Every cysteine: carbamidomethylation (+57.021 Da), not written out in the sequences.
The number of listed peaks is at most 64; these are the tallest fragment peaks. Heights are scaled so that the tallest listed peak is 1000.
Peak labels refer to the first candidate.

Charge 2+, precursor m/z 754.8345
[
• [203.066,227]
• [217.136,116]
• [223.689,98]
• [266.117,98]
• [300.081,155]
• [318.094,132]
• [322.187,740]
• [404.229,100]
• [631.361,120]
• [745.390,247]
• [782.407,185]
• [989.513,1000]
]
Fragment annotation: 404.229 (y(3)+ +QTR); 631.361 (y(5)+ +QV); 745.390 (y(7)+ +GG); 989.513 (y(9)+ +PF); 203.066 (b(2)+ +DS); 318.094 (b(3)+ +D); 300.081 (b(3)-H2O+)
Peptide matches:
1) DSDSDPFGGQVQTR (good)
Modifications: none
Chemical formula: C61H93N19O26
Theoretical neutral mass: 1507.6539 Da
Neutral mass: 1507.654 Da
Residues whose order the peaks leave open: D1-S2, S4-D5, P6-F7, Q10-V11, Q12-R14

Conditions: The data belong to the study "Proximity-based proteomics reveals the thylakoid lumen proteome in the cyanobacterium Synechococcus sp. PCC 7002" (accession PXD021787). The study's record names Synechococcus sp. and Picosynechococcus sp. PCC 7002. Sample details: strain: PCC 7002; material: cells; medium: A+ medium, 37 °C, continuous light; treatment: biotin-phenol 2.5 mM 30 min then H2O2 10 mM 1 min (APEX2 labelling); extract: streptavidin enrichment of biotinylated proteins, on-bead trypsin digest. Protein digestion was performed with trypsin. The measurements were made on Q Exactive HF-X. The software merged each recognised isotope cluster into one peak at charge 1.